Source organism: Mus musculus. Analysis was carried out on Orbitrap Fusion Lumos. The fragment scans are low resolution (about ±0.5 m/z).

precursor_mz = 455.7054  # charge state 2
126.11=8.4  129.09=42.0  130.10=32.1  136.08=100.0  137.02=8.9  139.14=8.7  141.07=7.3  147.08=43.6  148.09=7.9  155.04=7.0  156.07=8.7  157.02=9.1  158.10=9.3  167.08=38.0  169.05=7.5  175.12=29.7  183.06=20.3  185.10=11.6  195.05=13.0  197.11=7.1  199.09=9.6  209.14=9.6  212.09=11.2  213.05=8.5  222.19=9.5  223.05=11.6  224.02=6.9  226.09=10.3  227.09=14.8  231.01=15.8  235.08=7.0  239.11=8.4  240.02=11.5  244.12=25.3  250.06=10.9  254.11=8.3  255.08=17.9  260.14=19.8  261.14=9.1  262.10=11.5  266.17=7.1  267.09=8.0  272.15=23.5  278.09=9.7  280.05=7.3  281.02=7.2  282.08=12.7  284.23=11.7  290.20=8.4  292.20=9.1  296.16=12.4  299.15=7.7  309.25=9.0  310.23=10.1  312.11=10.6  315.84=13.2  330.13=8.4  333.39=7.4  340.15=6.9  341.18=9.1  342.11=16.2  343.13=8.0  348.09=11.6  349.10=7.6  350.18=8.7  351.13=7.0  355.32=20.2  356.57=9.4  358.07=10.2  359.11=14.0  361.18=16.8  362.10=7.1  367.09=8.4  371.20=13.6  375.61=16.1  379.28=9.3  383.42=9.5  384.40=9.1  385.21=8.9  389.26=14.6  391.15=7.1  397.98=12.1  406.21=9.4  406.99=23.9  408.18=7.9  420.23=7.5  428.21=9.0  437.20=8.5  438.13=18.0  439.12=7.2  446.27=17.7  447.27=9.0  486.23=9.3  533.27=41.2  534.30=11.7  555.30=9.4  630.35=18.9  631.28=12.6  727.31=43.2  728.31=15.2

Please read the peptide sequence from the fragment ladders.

Since the precursor at m/z 455.7054 has charge 2+, its neutral mass is 909.396 Da.

With water plus a proton (19.018) as the starting point, the y ladder from the C-terminus reads:
y1 175.12: +156.10 = R
y2 272.15: +97.03 = P
y3 359.11: +86.96 = S
y4 446.27: +87.16 = S
y5 533.27: +87.00 = S
y6 630.35: +97.08 = P
Subtracting the last y ion from MH+: 280.05 = a gap that this step does not resolve

These steps get as far as <gap 280.05>PSSSPR, leaving the gaps open.

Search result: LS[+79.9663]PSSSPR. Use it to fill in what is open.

LS[+79.9663] accounts for the 280.05 gap (calc. 280.082).
The whole peptide comes to 909.396 Da, against 909.396 measured.

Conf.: confident, 98%
Annotated peaks:
ion	m/z
y1-NH3	158.10
y1	175.12
b2-H3PO4	183.06
y2	272.15
b3-H3PO4	280.05
y3-H2O	341.18
a3	350.18
y3	359.11
y4	446.27
y5	533.27
y5 iso1	534.30
y6	630.35